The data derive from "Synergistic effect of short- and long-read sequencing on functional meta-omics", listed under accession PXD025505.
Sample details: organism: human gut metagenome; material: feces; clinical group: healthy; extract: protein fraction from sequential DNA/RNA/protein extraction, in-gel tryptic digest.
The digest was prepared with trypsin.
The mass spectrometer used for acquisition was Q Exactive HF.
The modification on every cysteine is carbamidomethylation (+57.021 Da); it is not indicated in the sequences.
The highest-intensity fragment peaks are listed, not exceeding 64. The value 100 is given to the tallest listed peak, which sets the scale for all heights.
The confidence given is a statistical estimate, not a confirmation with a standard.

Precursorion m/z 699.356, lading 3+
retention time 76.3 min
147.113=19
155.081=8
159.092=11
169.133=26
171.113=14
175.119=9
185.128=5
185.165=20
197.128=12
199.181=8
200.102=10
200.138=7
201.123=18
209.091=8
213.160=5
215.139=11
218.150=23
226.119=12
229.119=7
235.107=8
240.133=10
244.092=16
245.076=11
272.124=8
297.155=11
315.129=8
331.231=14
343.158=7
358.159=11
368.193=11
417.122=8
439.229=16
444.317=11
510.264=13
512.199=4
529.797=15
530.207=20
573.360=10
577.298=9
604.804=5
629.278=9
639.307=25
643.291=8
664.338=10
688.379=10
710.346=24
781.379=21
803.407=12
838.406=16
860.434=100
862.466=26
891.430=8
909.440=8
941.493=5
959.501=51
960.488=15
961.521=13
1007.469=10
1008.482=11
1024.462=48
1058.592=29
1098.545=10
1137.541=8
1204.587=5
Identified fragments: 147.11 = y1 | 218.15 = y2 | 331.23 = y3 | 444.32 = y4 | 573.36 = y5 | 688.38 = y6 | 803.41 = y7 | 860.43 = y8 | 959.50 = y9 | 155.08 = b2 | 226.12 = b3 | 297.16 = b4 | 368.19 = b5 | 439.23 = b6 | 510.26 = b7 | 639.31 = b8 | 710.35 = b9 | 781.38 = b10 | 838.41 = b11 | 909.44 = b12 | 1024.46 = b13 | 1137.54 = b14 | 200.14 = y2-H2O | 201.12 = y2-NH3 | 941.49 = y9-H2O | 891.43 = b12-H2O | 185.13 = internal IA | 185.17 = internal IV-CO | 200.10 = internal AAG | 213.16 = internal IV | 229.12 = internal DI | 240.13 = internal PAA | 244.09 = internal GAD | 245.08 = internal DE | 272.12 = internal AAE | 315.13 = internal AGAD | 343.16 = internal AAAE | 358.16 = internal DEL | 417.12 = internal GDDE
Candidates, best first:
1. GPAAAAAEAAGADIVGDDELIAK: 99%
Mods: none | Formula: C89H146N24O34 | Theoretical neutral mass: 2095.0433 Da | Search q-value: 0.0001 | Order not shown by the fragments: G1-P2